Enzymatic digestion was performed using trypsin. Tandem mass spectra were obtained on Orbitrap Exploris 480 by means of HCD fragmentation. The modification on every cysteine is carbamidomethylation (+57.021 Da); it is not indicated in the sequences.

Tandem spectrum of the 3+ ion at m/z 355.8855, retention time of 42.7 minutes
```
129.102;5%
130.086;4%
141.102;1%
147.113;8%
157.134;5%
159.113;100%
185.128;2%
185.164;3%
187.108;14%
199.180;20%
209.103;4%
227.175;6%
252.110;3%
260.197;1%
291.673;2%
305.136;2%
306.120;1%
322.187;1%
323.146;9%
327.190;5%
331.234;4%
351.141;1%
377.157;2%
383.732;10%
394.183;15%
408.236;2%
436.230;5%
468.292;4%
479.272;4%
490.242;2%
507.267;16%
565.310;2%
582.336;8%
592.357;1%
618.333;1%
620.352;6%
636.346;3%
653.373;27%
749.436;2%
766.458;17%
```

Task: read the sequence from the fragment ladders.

The precursor at m/z 355.8855 with charge 3+ has a neutral mass of 1064.635 Da.

y series, read from the C-terminus, beginning at water plus a proton (19.018):
y1 147.113: +128.095 = K
y2 260.197: +113.084 = L/I
y3 331.234: +71.037 = A
y4 468.292: +137.058 = H
y5 582.336: +114.044 = N
y6 653.373: +71.037 = A
y7 766.458: +113.085 = L/I
Last y ion to MH+: 299.18 = residues not identified by this step

Combined: (299.18 Da)LANHALK. These steps give only the mass of each gap. L is written for L/I.

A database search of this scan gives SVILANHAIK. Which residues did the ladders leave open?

299.18 Da is SVI, whose residues add up to 299.185.
Its calculated mass is 1064.634 Da, and the precursor gives 1064.635.

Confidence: secure, 99%
Ions assigned: a2 159.113, y6 653.373, internal IL-CO 199.180, y7 766.458, internal ANHA 394.183, b2 187.108, y7++ 383.732, internal ANH 323.146, y5 582.336, y1 147.113, internal IL 227.175, y6++ 327.190, y1-H2O 129.102, internal LA-CO 157.134, internal LANH 436.230, y1-NH3 130.086, y4 468.292, internal HA 209.103, y3 331.234, y6-NH3 636.346, internal NH 252.110, internal LA 185.128, y7-NH3 749.436, y5++ 291.673, y5-NH3 565.310, internal HAI 322.187, y2 260.197